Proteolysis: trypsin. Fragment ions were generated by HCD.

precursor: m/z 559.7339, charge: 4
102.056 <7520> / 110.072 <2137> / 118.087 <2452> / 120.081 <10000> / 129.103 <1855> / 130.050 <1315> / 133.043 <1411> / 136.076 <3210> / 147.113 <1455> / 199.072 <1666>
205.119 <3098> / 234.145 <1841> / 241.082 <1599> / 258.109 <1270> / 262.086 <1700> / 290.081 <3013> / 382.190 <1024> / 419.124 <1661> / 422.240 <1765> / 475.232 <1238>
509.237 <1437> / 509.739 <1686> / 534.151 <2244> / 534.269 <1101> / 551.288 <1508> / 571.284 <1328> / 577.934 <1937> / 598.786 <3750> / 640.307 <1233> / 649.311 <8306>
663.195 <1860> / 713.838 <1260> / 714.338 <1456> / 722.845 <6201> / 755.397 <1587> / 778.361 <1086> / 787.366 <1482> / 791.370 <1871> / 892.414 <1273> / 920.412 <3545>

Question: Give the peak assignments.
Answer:
147.113 → y1
234.145 → y2
534.269 → y4
598.786 → y9 2+
649.311 → y10 2+
722.845 → y11 2+
787.366 → y12 2+
290.081 → b2
419.124 → b3
534.151 → b4
663.195 → b5
129.103 → y1-H2O
640.307 → y10-H2O 2+
713.838 → y11-H2O 2+
714.338 → y11-NH3 2+
778.361 → y12-H2O 2+
133.043 → a1
262.086 → a2
102.056 → imm. E
110.072 → imm. H
120.081 → imm. F
136.076 → imm. Y

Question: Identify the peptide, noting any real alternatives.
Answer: C[+57.0215]EEDEEFTC[+57.0215]RAFQYHSK [firm]

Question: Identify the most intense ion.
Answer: For m/z 120.081, the assignment is imm. F: the immonium ion of phenylalanine.